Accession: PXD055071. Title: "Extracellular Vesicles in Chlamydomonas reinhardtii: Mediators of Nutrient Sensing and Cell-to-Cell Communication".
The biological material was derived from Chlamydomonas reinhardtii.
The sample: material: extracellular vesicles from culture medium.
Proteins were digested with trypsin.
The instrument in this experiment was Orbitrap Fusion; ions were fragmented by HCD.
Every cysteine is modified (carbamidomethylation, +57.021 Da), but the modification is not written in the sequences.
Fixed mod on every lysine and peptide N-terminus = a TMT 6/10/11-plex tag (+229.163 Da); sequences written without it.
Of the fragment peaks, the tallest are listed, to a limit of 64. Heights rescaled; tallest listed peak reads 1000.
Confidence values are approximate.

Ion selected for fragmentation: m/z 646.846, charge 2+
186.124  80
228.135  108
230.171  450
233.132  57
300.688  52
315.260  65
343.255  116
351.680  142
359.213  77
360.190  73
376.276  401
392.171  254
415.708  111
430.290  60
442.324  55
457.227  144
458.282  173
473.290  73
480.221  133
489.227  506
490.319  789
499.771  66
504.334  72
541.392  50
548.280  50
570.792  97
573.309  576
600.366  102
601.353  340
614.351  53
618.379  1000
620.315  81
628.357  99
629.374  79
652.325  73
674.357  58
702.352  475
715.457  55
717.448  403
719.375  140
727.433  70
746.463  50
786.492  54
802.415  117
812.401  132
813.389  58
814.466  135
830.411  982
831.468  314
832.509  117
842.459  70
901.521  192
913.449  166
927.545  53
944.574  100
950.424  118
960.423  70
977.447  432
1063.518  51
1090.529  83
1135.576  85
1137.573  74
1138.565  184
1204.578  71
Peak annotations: 230.171 (cleaved tag); 315.260 (a_1); 343.255 (b_1); 392.171 (y_3); 430.290 (b_2); 715.457 (b_5); 786.492 (b_6); 901.521 (b_7)
Best candidate: LSATLADCGR 90%
Calculated mass: 1291.6757 Da
Intensity explained: 11%
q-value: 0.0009
Protein: RRM domain-containing protein (CHLRE_06g280475v5, A0A2K3DPK2)
Taxon: Chlamydomonas reinhardtii
Stretches of unproven order: A3-L5, C8-R10